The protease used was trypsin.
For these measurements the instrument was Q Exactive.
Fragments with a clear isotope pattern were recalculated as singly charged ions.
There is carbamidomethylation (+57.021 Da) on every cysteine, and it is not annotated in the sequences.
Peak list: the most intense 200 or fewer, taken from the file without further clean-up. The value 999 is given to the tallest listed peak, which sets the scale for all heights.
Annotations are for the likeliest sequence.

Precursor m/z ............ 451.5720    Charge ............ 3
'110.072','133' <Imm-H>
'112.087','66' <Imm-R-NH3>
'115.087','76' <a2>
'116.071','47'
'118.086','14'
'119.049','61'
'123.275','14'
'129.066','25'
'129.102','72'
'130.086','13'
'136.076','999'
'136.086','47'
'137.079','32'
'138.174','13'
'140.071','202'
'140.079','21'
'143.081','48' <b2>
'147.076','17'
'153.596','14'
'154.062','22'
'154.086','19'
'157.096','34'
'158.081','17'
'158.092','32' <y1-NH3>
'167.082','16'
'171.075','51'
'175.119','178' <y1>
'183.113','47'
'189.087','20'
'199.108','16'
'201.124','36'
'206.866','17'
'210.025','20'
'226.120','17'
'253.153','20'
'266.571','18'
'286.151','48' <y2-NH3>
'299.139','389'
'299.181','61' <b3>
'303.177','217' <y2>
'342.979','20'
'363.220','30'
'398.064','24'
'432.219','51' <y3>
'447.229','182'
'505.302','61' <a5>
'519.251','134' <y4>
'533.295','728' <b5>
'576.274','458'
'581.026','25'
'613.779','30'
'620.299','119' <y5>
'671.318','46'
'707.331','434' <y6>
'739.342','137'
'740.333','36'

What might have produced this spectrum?
AARPHLSTSEQR, probability 99%

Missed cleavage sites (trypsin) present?
No.